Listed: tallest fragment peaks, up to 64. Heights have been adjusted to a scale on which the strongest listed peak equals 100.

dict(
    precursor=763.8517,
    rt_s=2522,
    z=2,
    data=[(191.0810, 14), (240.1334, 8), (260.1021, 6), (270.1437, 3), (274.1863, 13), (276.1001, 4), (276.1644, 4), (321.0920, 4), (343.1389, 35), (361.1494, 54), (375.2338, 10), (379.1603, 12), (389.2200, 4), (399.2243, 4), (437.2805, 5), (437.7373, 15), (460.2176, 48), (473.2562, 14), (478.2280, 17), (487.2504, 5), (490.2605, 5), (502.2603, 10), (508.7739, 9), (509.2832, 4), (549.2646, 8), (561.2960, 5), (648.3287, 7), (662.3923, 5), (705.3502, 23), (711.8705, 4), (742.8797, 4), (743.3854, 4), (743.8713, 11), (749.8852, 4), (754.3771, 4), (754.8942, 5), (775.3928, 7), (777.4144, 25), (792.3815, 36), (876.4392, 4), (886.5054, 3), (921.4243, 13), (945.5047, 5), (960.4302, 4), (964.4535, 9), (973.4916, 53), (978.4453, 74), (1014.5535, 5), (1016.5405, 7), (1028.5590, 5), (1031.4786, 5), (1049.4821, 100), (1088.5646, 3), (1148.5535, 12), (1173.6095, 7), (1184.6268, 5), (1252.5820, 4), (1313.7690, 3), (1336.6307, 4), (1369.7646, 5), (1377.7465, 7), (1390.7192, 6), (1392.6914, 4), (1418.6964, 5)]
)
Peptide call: [+43.0058]-FSTVAGESGSADTVR
Posterior probability: 0.99
Lower-ranked matches: -
PTMs: carbamylation on the N-terminus
Monoisotopic mass: 1525.7009 Da
Error: -7.9 ppm
Intensity explained: 58%
From protein: Catalase (CAT, P04040)
Residues: 113-127
Organism: Homo sapiens
Ions assigned:
y2 274.1863
y3 375.2338
y4 490.2605
y5 561.2960
y6 648.3287
y7 705.3502
y8 792.3815
y9 921.4243
y10 978.4453
y11 1049.4821
y12 1148.5535
y14 1336.6307
b1 191.0810
b3 379.1603
b4 478.2280
b5 549.2646
y10-H2O 960.4302
y11-H2O 1031.4786
b2-H2O 260.1021
b3-H2O 361.1494
b4-H2O 460.2176

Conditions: Sample origin: Homo sapiens. Recorded for this sample: strain: BT-474; material: cultured breast cancer cells; extract: full proteome, hydrophilic strong anion exchange fractionation; fraction: 8. Digestion of the proteins employed trypsin. Peptides were fragmented with HCD.